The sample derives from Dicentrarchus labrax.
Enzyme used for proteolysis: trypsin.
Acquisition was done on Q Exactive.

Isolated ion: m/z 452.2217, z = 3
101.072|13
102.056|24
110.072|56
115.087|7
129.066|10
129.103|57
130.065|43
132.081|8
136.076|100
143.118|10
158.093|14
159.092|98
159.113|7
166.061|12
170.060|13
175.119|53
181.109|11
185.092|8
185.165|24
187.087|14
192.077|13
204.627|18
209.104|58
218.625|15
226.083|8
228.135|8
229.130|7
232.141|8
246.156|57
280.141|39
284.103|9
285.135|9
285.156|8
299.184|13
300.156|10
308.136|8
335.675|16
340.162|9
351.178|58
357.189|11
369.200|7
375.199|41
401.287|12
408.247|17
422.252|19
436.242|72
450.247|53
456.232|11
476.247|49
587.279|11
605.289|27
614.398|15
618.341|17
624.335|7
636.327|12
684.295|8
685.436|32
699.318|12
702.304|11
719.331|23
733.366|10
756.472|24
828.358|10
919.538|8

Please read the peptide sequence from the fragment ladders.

Taking the precursor at m/z 452.2217 with its charge of 3+, we get a neutral mass of 1353.643 Da.

y series, reading in from the C-terminus, initial value water plus a proton (19.018):
y1 175.119: +156.101 = R
y2 246.156: +71.037 = A
y3 375.199: +129.043 = E
y4 476.247: +101.048 = T
y5 605.289: +129.042 = E
y6 719.331: +114.042 = N
The gap from the last y ion to the whole peptide (MH+) is 635.32, which corresponds to an unread stretch

b series, read from the N-terminus, starting from a proton (1.007):
b2 209.104: +208.097 = a gap that fits A + H (order open)
b3 280.141: +71.037 = A
b4 351.178: +71.037 = A
b5 450.247: +99.069 = V
b6 636.327: +186.080 = W

What the steps support is [208.097]AAVWNETEAR; they leave the rest open.

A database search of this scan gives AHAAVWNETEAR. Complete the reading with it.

208.097 Da is AH, whose residues add up to 208.096.
Peptide mass: 1353.643 Da (calculated).

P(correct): 0.99
Peaks accounted for:
| m/z | ion |
|---|---|
| 102.056 | E immonium |
| 110.072 | H immonium |
| 158.093 | y1-NH3 |
| 159.092 | W immonium |
| 175.119 | y1 |
| 181.109 | a2 |
| 209.104 | b2 |
| 229.130 | y2-NH3 |
| 246.156 | y2 |
| 280.141 | b3 |
| 351.178 | b4 |
| 357.189 | y3-H2O |
| 375.199 | y3 |
| 422.252 | a5 |
| 450.247 | b5 |
| 476.247 | y4 |
| 587.279 | y5-H2O |
| 605.289 | y5 |
| 636.327 | b6 |
| 702.304 | y6-NH3 |
| 719.331 | y6 |